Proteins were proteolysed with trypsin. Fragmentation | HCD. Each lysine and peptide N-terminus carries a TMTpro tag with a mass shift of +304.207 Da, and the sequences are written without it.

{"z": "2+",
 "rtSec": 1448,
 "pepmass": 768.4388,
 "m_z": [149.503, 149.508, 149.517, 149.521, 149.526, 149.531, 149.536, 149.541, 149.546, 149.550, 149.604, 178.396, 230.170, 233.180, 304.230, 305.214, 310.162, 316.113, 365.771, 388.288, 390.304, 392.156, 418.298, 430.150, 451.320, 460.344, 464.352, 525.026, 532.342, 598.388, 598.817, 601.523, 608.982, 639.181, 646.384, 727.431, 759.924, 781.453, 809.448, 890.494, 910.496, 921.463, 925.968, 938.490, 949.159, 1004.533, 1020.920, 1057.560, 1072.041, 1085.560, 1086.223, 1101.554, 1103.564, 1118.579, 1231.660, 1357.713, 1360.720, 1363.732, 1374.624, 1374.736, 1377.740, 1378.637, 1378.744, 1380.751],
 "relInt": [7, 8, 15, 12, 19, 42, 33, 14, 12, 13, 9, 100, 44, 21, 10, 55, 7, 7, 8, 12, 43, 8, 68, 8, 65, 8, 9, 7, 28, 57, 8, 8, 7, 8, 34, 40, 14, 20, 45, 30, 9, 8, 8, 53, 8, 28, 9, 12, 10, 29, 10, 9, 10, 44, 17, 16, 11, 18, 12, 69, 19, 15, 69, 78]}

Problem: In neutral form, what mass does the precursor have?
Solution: The neutral mass is 1534.863 Da, from (m/z − 1.00728) × 2.

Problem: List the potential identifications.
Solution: INNYEFK (0.99)

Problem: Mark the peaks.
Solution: 451.320 y1 | 598.388 y2 | 727.431 y3 | 890.494 y4 | 1004.533 y5 | 1118.579 y6 | 418.298 b1 | 532.342 b2 | 646.384 b3 | 809.448 b4 | 938.490 b5 | 1085.560 b6 | 1101.554 y6-NH3 | 921.463 b5-NH3 | 390.304 a1 | 781.453 a4 | 910.496 a5 | 1057.560 a6 | 759.924 precursor-NH3^2 | 392.156 internal-NNY | 305.214 intact tag

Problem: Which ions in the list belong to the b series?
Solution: b1, b2, b3, b4, b5 and b6.

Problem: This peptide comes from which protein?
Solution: Arginine--tRNA ligase, cytoplasmic (YDR341C, Q05506), residues 468 to 474.

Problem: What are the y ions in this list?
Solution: y1, y2, y3, y4, y5 and y6.